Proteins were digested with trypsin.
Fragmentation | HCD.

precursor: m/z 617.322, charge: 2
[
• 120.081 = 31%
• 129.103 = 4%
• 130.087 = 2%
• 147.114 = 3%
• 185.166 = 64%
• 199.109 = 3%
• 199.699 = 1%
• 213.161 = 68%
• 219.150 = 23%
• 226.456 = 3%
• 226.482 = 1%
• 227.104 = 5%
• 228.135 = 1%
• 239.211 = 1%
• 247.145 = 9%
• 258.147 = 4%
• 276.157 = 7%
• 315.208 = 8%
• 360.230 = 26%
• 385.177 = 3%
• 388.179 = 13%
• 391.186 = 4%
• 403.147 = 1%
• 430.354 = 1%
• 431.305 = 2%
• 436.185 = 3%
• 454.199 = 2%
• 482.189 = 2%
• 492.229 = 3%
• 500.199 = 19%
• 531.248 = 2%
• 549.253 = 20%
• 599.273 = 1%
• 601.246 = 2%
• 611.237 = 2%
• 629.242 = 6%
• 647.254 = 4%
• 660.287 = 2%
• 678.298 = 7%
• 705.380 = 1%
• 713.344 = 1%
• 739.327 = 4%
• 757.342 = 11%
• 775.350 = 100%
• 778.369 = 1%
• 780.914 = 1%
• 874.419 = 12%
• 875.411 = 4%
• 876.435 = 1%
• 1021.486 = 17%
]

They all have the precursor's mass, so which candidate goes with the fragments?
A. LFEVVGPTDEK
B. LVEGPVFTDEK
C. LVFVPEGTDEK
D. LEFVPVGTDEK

Select C (LVFVPEGTDEK). For the b and y ions, the match counts are 4 for A, 6 for B, 12 for C and 5 for D.

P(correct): 99%
Ion assignments:
775.350 → y7
213.161 → b2
185.166 → a2
120.081 → Imm-F
360.230 → b3
219.150 → internal-VF-CO
549.253 → y5
500.199 → internal-PEGTD
1021.486 → y9
388.179 → y7^2+
874.419 → y8
757.342 → y7-H2O
247.145 → internal-VF
276.157 → y2
678.298 → y6
629.242 → internal-PEGTDE
227.104 → internal-PE
258.147 → y2-H2O
129.103 → y1-H2O
391.186 → y3
492.229 → y4
199.109 → internal-PE-CO
147.114 → y1
531.248 → y5-H2O
660.287 → y6-H2O
130.087 → y1-NH3
403.147 → internal-EGTD